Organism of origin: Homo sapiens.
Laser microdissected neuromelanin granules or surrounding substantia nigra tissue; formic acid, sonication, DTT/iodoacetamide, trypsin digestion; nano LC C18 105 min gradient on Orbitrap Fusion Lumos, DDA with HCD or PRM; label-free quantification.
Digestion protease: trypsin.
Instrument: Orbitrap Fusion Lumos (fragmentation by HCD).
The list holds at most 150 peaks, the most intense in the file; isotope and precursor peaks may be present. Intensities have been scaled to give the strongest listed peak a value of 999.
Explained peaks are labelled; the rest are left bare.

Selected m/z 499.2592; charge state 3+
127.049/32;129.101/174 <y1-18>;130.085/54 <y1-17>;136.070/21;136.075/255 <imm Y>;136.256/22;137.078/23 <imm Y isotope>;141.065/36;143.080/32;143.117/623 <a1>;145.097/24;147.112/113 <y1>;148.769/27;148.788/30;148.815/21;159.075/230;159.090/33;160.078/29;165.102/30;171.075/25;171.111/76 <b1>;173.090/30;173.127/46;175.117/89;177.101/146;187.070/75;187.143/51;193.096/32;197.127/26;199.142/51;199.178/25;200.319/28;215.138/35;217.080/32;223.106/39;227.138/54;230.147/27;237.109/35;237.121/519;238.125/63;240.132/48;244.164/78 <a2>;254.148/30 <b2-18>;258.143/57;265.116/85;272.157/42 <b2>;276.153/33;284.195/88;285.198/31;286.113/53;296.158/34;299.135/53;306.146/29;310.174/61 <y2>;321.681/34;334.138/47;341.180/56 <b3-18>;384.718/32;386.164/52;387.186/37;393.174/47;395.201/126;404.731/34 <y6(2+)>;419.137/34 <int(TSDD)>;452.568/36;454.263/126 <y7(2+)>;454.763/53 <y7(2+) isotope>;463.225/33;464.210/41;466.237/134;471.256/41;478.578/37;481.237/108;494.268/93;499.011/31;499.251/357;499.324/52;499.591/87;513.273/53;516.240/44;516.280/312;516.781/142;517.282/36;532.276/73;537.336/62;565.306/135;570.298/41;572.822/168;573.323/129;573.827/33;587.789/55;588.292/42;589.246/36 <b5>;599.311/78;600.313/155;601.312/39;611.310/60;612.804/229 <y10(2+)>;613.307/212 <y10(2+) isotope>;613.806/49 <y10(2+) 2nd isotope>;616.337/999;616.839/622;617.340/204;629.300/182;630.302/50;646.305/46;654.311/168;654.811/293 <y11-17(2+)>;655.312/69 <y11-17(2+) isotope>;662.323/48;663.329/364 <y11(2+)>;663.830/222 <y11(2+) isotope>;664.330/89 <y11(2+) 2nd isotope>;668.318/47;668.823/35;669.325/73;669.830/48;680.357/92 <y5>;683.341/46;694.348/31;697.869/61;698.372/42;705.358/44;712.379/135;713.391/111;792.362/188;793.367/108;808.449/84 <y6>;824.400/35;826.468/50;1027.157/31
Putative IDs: {"[+57.0215]-LTSDDVKEQIYK": "highly likely"}
Molecular formula: C65H106N16O24
Precursor mass error: -0.5 ppm
Intensity explained: 28%
Bond coverage: 7 of 11
Source protein: Small ribosomal subunit protein uS15 (RPS13, P62277)
Protein positions: 28-39
Taxon: Homo sapiens